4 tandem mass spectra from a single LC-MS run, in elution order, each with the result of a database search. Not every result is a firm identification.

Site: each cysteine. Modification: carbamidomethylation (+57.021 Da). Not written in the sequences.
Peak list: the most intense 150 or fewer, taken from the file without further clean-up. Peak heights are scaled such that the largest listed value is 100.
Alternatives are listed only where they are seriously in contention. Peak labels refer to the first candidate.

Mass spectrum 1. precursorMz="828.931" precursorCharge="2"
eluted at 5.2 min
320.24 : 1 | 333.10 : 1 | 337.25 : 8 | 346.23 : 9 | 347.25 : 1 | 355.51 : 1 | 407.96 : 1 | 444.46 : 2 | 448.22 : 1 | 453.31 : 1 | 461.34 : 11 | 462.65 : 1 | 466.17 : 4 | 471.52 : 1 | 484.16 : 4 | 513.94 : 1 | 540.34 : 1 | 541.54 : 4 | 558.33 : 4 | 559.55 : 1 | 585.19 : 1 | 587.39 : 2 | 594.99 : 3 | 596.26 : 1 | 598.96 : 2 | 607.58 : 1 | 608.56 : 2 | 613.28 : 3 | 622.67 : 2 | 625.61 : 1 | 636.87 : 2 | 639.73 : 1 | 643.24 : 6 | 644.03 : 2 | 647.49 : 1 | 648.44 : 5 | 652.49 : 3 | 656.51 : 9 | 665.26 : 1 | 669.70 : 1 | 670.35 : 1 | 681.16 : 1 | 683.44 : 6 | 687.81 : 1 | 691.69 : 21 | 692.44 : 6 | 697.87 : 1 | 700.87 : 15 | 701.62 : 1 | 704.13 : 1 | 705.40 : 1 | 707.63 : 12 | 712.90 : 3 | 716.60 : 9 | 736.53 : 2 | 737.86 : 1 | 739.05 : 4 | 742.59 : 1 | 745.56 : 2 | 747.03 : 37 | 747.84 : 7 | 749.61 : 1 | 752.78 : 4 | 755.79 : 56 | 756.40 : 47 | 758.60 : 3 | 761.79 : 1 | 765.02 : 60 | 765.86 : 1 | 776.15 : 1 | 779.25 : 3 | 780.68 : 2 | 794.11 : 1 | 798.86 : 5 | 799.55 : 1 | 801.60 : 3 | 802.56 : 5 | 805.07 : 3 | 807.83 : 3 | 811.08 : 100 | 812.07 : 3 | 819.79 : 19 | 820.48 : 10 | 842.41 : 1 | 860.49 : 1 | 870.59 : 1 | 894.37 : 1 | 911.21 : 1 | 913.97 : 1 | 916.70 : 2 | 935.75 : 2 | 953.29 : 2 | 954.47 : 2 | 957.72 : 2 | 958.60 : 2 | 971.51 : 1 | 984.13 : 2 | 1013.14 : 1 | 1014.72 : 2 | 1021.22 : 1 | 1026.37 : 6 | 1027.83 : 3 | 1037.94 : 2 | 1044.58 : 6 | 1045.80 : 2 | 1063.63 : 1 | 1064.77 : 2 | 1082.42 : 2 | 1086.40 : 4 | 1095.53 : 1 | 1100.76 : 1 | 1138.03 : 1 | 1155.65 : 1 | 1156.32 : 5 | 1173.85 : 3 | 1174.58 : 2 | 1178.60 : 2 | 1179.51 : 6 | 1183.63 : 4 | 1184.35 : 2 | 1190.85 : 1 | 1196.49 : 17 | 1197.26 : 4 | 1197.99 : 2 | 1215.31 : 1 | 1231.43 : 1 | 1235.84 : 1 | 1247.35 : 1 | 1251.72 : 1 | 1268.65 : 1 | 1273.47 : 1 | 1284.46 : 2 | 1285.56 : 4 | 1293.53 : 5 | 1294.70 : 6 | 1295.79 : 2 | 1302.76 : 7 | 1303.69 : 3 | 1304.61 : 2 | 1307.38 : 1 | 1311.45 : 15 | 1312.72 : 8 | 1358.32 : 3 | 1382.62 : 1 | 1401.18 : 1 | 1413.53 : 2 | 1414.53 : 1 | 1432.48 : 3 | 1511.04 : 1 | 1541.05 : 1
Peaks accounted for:
765.02: y13^2+
755.79: b13^2+ or y13-H2O^2+
747.03: b13-H2O^2+
691.69: b12^2+
819.79: parent-H2O^2+
1196.49: b10
1311.45: b11
707.63: y12-H2O^2+
461.34: y4
716.60: y12^2+
346.23: y3
656.51: b11^2+
337.25: b3-H2O
1302.76: y11
1294.70: b11-NH3
1044.58: y9
1179.51: b10-NH3
1293.53: b11-H2O
466.17: b4-H2O
484.16: b4
1285.56: y11-NH3
558.33: y5-H2O
613.28: b5
1303.69: y11 isotope
779.25: b7-H2O
1178.60: b10-H2O
1295.79: b11-NH3 isotope
Hits:
1. KPEEESPRKDDAKK - very high, 99%
Chemical formula: C69H117N21O26; Calculated monoisotopic mass: 1655.8479 Da; Backbone bonds with an ion: 8 of 13

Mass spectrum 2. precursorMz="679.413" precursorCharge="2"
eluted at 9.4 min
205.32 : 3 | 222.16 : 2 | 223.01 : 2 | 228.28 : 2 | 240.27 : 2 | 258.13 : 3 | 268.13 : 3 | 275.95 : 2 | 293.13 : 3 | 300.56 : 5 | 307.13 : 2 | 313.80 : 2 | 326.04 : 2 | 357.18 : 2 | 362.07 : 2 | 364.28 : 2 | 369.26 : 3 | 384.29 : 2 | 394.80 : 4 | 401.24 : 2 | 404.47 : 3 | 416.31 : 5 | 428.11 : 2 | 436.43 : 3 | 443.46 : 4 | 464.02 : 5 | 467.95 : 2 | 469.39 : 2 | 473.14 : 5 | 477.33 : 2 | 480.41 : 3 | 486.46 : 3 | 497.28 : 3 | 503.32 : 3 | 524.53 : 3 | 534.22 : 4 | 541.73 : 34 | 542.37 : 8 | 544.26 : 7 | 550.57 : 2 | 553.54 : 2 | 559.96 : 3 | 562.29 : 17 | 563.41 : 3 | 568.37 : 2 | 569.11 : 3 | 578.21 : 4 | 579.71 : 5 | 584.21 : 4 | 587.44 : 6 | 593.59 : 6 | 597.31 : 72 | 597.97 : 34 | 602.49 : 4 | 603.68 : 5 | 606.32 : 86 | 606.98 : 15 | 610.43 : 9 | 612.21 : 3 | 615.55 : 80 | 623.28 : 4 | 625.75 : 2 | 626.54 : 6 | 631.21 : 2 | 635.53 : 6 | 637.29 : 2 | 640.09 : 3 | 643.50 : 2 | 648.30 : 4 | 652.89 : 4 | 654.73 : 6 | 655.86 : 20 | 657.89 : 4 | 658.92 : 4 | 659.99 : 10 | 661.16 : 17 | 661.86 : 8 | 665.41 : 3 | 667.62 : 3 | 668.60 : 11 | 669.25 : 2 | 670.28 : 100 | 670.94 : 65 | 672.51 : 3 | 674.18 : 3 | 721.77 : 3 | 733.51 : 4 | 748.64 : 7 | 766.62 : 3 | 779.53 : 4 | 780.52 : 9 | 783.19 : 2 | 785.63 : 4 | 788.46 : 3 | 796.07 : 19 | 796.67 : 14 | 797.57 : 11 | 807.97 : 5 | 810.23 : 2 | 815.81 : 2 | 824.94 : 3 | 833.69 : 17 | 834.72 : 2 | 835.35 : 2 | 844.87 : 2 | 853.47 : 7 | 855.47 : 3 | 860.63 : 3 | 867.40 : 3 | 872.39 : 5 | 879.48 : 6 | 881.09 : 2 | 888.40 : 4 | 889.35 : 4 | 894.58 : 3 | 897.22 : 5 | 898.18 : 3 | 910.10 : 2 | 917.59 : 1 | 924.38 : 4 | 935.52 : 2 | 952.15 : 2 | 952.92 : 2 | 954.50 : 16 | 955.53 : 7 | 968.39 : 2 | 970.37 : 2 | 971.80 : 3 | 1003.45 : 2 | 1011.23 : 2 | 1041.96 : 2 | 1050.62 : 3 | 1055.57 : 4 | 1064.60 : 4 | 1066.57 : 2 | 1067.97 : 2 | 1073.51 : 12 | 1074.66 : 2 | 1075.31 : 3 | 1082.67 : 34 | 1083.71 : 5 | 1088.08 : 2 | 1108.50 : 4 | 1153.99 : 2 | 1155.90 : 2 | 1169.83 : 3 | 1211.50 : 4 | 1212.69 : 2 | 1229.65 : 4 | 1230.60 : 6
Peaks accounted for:
670.28: parent-H2O^2+
606.32: b11^2+ or y11-H2O^2+
615.55: y11^2+
541.73: b10^2+
1082.67: b10
562.29: y5
954.50: b9
796.67: b7
1073.51: y10
610.43: b5
955.53: b9 isotope
544.26: y5-H2O
879.48: b8-H2O
1083.71: b10 isotope
1229.65: y11
779.53: b7-NH3
1064.60: b10-H2O
1055.57: y10-H2O
480.41: b4-NH3
258.13: y2-H2O
497.28: b4
268.13: b2-NH3
563.41: y5 isotope
1074.66: y10 isotope
Hits:
1. KRVLLGETGKEK - very high, 99%
Chemical formula: C59H108N18O18; Calculated monoisotopic mass: 1356.8089 Da; Backbone bonds with an ion: 7 of 11

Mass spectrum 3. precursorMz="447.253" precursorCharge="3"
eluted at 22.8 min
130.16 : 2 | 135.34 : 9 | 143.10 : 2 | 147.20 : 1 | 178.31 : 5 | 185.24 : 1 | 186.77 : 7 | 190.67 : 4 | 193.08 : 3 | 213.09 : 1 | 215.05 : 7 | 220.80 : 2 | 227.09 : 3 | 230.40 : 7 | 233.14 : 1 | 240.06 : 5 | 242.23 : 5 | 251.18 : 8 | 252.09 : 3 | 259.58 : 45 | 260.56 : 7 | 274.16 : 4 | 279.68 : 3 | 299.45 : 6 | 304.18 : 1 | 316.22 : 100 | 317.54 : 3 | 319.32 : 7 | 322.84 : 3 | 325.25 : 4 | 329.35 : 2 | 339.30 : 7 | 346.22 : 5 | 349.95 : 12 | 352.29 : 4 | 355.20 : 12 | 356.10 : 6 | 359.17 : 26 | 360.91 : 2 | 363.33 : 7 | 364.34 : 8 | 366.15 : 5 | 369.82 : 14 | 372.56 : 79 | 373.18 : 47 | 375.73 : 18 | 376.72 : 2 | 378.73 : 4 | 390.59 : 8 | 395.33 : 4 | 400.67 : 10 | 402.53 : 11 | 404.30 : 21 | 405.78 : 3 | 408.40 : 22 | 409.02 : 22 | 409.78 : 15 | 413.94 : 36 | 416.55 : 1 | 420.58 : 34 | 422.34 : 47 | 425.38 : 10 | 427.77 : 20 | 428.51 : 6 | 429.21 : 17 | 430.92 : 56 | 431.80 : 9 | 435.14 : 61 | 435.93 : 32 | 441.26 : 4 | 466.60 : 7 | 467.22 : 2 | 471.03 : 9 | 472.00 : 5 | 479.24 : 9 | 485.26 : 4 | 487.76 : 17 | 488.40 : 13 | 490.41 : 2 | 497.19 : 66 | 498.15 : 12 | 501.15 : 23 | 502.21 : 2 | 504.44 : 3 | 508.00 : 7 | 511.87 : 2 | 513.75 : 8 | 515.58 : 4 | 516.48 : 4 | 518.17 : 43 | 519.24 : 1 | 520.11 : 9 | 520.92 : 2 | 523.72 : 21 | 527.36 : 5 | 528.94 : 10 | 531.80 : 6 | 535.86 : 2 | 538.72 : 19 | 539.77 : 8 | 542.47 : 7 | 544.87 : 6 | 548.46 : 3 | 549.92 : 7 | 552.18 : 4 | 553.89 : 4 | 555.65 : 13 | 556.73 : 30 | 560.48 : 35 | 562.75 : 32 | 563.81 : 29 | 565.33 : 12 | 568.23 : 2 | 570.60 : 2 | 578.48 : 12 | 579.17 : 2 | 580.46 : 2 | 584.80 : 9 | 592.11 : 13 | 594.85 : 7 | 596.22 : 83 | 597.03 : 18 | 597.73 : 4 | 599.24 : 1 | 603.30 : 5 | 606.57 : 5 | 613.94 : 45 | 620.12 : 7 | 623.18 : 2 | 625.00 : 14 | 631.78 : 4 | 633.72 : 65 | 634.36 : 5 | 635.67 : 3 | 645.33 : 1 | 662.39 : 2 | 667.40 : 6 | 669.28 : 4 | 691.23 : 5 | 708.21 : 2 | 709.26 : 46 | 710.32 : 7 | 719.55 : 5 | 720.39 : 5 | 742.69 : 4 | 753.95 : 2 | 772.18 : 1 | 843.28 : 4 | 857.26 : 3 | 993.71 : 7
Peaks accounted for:
316.22: y5^2+
596.22: b6
372.56: y6^2+
709.26: b7
597.03: b6 isotope
355.20: y3
710.32: b7 isotope
242.23: b3
143.10: b2
Hits:
1. AAVKEPLEFHAK - moderate, 80%
2. something unlisted - very low, 20%

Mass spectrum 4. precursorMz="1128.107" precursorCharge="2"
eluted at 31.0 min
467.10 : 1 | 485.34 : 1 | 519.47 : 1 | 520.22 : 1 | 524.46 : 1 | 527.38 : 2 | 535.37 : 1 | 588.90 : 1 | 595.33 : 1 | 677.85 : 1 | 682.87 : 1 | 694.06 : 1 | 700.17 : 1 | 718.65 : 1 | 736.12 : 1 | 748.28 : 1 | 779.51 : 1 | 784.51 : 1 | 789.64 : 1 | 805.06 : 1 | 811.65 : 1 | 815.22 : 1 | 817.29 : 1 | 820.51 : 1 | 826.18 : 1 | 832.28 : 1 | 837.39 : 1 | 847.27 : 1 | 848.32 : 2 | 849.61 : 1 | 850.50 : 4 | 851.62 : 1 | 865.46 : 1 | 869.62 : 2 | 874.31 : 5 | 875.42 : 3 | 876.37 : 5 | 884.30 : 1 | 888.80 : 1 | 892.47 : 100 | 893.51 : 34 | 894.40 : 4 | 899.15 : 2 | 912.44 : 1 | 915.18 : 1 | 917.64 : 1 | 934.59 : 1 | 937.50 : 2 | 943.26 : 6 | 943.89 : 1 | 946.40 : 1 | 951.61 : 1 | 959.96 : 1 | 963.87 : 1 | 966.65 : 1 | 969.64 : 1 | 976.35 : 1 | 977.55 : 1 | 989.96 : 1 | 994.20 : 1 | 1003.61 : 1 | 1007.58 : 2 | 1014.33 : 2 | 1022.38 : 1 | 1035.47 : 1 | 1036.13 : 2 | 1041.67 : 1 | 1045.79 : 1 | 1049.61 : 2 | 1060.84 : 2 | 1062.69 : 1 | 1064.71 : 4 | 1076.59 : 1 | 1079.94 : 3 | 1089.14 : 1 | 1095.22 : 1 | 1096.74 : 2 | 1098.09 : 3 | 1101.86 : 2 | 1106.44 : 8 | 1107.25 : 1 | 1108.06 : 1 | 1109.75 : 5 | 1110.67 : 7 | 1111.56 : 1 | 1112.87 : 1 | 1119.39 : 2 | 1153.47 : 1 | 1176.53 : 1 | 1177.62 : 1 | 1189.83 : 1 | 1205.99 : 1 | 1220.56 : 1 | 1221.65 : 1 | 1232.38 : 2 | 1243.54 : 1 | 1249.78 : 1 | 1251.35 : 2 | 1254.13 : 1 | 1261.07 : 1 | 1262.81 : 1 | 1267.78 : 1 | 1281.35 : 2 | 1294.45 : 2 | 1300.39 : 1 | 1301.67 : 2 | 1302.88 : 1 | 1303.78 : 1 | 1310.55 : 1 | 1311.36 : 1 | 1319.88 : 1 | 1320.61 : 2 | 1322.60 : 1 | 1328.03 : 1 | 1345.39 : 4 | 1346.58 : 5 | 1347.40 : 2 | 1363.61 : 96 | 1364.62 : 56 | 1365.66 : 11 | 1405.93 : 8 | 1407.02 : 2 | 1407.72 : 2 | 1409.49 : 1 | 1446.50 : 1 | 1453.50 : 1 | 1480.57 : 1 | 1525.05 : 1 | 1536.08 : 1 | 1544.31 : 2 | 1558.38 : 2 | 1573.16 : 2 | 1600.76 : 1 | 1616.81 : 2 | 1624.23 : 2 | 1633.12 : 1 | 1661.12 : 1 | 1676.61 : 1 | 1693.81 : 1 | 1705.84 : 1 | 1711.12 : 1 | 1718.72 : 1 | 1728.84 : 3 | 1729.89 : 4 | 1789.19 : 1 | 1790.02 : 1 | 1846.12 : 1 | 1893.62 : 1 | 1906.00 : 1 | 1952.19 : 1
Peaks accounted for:
892.47: y7
1363.61: b12
1364.62: b12 isotope
893.51: y7 isotope
1106.44: y9
1405.93: y12
943.26: y16^2+
874.31: y7-H2O
1346.58: b12-NH3
850.50: b7
1729.89: y15 isotope
1728.84: y15
527.38: b4
1007.58: y8
1347.40: b12-NH3 isotope
1407.02: y12 isotope
1107.25: y9 isotope
851.62: b7 isotope
Hits:
1. KLERPPETPTVDPTVKYER - high, 90%
Chemical formula: C100H163N27O32; Calculated monoisotopic mass: 2254.1957 Da; Backbone bonds with an ion: 6 of 18

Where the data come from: Sample organism: Homo sapiens. Experimental condition: material: cultured cells; health: colorectal cancer; mixed cell lines: SW480 (non-metastatic) and SW620 (metastatic). The sample was digested using trypsin. Spectrometer: LTQ Orbitrap Velos. Expect fragment mass errors of up to 0.5 m/z.